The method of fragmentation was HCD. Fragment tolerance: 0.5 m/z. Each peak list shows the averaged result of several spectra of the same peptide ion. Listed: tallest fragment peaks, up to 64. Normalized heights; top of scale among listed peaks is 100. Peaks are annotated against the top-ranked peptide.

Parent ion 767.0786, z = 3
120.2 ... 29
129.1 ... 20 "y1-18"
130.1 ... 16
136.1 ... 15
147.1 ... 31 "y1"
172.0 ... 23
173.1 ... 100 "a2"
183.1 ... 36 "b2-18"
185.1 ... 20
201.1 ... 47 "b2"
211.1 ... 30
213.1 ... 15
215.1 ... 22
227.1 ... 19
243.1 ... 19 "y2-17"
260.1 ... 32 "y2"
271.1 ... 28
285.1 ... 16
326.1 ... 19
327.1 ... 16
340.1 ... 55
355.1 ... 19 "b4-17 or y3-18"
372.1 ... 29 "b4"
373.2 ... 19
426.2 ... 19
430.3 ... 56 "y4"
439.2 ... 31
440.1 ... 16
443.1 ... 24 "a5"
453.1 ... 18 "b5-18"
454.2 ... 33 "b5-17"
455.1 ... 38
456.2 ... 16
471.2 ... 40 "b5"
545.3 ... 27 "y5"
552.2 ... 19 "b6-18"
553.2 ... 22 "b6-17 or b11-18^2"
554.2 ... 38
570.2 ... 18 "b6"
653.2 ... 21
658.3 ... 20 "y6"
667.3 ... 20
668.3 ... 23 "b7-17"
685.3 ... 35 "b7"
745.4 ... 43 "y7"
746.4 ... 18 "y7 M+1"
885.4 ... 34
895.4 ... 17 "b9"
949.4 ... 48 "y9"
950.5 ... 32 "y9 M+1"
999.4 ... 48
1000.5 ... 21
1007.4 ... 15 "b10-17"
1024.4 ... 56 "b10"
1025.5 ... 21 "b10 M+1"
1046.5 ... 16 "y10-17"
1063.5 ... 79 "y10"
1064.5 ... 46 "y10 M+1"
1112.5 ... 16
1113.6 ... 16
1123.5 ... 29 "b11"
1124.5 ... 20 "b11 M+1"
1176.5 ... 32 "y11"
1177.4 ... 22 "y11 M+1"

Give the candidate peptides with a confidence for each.
SLGNVVDPLEVINGM[Oxidation]SLDGLLK [very high]

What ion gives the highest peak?
m/z 173.1: a2, the first 2 residues (SL), charge 1+, minus CO.

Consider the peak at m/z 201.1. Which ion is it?
Peak at m/z 201.1, assigned b2: the first 2 residues (SL), charge 1+.